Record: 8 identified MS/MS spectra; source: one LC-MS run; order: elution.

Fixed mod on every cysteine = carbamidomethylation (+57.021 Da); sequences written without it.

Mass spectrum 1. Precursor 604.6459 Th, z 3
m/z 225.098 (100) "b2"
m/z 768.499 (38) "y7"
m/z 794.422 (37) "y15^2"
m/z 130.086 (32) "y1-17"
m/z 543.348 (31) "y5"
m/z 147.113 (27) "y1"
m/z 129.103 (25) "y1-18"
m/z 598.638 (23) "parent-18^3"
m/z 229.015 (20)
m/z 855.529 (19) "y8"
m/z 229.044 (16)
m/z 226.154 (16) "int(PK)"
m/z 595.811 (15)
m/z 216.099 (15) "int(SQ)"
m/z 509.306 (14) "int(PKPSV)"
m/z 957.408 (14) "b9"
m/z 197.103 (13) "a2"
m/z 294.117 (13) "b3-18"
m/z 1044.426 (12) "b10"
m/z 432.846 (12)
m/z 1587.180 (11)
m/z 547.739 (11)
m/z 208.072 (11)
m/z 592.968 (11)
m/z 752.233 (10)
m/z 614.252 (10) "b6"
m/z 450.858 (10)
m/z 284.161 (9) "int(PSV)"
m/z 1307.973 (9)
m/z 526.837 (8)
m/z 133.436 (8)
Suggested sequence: SHSSQSSQQSPKPSVIK
How sure: 90%
Error: -0.8 ppm | Explained intensity: 75%

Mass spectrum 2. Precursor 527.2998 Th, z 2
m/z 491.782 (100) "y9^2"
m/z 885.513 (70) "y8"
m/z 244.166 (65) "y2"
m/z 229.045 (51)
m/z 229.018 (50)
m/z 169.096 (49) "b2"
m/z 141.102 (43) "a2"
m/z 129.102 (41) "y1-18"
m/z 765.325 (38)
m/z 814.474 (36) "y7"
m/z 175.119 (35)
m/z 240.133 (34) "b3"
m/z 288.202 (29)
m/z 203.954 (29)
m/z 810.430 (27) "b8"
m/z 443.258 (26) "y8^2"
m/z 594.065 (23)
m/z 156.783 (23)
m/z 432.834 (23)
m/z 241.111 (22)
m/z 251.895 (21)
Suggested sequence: APAAEKLEPK
How sure: 90%
Error: -1.5 ppm | Explained intensity: 59%

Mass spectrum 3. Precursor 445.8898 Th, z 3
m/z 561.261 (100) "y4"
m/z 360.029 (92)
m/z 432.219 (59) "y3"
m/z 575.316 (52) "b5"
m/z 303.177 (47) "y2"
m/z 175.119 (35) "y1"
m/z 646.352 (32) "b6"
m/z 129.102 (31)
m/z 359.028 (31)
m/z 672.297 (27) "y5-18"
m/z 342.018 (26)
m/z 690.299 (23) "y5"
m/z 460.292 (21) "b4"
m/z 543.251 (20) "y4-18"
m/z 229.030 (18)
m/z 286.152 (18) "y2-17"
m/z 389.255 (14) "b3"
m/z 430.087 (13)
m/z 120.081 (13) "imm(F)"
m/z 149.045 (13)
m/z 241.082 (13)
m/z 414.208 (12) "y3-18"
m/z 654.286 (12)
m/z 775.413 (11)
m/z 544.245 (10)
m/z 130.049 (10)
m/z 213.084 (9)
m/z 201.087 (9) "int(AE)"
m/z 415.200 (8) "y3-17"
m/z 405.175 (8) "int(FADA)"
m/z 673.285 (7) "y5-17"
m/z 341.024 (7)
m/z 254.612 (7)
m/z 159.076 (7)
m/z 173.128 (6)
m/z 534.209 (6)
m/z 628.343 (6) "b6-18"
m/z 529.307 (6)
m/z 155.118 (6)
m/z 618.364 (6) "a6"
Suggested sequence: KLFADAEEEQR
How sure: 99%
Error: +0.7 ppm | Explained intensity: 61%

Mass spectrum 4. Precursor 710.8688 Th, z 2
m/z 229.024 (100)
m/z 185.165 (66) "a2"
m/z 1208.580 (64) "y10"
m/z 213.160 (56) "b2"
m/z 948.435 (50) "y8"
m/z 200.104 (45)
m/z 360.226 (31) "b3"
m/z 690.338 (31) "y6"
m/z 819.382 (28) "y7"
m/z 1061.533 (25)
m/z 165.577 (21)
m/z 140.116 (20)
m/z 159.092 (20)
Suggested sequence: IVFLEEASQQEK
How sure: 90%
Error: -1.1 ppm | Explained intensity: 59%

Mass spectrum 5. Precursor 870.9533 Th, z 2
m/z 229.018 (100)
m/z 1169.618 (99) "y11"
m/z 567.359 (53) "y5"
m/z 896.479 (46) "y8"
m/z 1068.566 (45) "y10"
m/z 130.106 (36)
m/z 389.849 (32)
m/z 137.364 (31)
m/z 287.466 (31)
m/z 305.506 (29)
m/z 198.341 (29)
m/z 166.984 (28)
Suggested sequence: ELSEITTAEAEPVVPR
How sure: 90%
Error: -1.2 ppm | Explained intensity: 43%

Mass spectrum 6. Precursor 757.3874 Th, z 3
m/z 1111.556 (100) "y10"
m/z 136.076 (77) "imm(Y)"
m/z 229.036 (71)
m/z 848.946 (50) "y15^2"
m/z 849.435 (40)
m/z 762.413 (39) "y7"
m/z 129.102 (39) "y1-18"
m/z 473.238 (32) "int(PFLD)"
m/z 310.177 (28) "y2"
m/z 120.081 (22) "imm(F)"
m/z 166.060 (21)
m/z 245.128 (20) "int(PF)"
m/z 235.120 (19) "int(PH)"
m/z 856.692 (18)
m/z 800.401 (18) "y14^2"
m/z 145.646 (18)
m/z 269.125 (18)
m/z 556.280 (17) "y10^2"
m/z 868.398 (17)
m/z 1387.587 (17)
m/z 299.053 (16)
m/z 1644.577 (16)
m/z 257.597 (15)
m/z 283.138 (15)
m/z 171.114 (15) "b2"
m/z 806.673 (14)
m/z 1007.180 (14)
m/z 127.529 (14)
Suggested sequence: IGSTTNPFLDIPHDPNAAVYK
How sure: 90%
Error: +1.1 ppm | Explained intensity: 59%

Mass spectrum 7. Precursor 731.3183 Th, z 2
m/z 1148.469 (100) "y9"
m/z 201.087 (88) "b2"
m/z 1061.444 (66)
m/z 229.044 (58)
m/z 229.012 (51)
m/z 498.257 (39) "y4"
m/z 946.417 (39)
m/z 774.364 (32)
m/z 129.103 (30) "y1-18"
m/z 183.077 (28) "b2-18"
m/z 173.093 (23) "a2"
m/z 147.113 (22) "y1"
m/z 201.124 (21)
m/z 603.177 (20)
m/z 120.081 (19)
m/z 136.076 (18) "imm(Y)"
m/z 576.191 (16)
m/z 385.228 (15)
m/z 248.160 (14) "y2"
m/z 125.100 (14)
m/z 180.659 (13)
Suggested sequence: AEIENEDYSYTK
How sure: 90%
Error: -5.9 ppm | Explained intensity: 50%

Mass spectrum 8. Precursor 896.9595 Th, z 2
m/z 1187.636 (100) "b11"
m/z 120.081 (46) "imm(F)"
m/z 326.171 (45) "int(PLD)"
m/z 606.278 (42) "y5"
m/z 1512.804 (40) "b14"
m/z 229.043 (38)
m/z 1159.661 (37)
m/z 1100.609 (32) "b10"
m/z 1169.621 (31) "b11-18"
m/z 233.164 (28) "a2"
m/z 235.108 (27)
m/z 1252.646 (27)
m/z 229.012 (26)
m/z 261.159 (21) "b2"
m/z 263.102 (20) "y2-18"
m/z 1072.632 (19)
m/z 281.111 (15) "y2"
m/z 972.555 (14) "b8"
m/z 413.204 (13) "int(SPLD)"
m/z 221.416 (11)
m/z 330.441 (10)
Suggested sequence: FLALLREEGASPLDFD
How sure: 90%
Error: +0.1 ppm | Explained intensity: 70%

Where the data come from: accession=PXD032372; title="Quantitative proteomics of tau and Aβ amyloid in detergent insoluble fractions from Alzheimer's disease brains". Species: Homo sapiens. Experimental condition: material: frontal cortex; clinical group: Alzheimer's disease. Proteins were subjected to digestion with trypsin. The measurements used Orbitrap Eclipse as the mass spectrometer and HCD for fragmentation.